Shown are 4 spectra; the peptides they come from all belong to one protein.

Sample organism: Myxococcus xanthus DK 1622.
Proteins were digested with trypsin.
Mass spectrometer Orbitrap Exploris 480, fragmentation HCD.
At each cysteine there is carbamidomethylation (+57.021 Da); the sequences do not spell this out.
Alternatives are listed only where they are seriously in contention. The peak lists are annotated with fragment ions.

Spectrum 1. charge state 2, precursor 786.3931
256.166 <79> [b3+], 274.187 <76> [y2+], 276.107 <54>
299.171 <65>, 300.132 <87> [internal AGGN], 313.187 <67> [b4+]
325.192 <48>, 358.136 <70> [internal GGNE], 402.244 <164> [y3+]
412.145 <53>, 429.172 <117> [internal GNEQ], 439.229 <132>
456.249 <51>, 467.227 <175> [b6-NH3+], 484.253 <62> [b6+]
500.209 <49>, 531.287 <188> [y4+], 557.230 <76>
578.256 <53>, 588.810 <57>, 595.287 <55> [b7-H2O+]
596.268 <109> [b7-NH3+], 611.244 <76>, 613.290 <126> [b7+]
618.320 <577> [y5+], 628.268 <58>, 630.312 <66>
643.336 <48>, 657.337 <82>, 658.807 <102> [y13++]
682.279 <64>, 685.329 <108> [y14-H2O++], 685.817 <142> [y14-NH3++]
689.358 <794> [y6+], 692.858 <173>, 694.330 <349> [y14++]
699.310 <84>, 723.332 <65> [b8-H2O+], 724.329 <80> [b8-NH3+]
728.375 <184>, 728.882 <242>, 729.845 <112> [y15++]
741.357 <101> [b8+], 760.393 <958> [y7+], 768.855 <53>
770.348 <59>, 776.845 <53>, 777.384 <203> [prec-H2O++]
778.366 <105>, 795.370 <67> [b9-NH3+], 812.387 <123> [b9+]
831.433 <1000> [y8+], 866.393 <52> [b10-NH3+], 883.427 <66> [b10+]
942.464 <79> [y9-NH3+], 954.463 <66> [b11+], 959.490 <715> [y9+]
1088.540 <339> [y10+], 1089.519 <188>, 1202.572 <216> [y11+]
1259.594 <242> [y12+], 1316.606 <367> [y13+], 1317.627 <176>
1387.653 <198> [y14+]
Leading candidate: LAAGGNEQAAASEQVR (0.99)

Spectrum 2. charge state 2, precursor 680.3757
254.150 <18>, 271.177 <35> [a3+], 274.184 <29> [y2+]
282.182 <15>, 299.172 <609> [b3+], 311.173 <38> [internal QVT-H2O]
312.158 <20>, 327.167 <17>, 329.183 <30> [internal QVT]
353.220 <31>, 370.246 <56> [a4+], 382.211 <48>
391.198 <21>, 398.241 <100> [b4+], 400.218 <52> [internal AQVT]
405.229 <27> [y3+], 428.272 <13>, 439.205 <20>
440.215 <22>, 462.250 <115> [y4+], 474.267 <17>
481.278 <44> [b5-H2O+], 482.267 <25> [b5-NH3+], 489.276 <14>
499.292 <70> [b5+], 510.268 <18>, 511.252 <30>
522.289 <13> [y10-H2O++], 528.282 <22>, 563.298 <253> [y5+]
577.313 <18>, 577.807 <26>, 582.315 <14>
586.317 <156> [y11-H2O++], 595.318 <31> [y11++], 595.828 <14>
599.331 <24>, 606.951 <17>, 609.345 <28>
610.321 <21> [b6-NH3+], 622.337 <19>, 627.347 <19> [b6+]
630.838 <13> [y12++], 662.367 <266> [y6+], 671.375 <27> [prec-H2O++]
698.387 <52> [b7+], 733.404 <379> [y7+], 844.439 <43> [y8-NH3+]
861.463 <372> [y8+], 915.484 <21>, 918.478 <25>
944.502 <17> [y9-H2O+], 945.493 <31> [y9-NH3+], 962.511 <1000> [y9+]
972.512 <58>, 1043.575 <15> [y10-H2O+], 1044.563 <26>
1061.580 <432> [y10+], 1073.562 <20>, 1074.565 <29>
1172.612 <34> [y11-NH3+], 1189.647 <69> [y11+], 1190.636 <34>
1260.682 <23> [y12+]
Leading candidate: VAQVTQAVTGMVR (0.99)

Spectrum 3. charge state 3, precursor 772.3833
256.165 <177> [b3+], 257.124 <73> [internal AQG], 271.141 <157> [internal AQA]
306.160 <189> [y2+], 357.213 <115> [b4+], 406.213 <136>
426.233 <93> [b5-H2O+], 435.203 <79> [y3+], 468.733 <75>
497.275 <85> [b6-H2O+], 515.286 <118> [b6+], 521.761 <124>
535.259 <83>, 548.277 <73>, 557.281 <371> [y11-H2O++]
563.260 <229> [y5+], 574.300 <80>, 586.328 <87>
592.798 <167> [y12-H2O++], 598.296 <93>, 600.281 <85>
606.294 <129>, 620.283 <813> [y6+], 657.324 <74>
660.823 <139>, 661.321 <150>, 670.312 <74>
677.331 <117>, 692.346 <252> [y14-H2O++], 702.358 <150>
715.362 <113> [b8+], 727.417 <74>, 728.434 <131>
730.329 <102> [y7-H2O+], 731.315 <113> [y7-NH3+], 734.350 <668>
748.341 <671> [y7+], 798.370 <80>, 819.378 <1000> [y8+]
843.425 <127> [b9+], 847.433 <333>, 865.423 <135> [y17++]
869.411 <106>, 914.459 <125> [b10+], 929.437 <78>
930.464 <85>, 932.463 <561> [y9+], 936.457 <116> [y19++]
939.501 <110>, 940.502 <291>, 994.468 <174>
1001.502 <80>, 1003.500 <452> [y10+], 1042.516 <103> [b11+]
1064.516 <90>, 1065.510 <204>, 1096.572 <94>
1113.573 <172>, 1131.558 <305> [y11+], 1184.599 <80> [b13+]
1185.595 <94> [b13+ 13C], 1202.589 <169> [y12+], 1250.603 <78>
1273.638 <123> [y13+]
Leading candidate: AIATSAAEQAQAAQALAQGGAEMR (0.99)

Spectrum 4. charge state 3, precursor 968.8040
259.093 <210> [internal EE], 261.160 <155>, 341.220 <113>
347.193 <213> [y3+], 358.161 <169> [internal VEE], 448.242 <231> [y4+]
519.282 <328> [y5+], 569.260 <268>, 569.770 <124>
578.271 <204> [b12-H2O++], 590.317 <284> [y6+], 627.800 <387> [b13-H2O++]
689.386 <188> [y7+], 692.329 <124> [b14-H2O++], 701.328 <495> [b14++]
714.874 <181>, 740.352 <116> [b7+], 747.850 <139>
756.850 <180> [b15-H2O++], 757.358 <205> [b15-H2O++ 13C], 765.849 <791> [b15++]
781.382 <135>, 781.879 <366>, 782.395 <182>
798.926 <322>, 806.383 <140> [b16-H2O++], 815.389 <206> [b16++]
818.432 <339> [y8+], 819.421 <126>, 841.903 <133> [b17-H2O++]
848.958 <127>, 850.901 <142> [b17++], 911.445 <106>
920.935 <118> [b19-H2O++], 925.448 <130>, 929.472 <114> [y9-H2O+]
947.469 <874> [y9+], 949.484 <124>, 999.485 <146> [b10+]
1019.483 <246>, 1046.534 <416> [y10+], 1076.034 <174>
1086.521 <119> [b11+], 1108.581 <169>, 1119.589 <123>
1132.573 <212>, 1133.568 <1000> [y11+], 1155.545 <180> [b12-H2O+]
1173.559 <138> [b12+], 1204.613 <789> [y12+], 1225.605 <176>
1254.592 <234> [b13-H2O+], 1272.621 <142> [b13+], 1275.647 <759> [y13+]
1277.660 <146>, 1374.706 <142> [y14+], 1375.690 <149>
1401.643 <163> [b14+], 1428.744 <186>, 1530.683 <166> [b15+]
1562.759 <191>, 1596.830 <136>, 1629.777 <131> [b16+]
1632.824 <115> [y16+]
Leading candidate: TLETHSASTASSVEEVAASVEEVAATAEK (0.99)

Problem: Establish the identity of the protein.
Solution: Methyl-accepting chemotaxis protein (MXAN_6962, Q1CWZ6).

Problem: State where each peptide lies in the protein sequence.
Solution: LAAGGNEQAAASEQVR (14-29), VAQVTQAVTGMVR (179-191), TLETHSASTASSVEEVAASVEEVAATAEK (230-258), AIATSAAEQAQAAQALAQGGAEMR (503-526).

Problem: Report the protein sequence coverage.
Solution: 82 out of 821 residues (10%).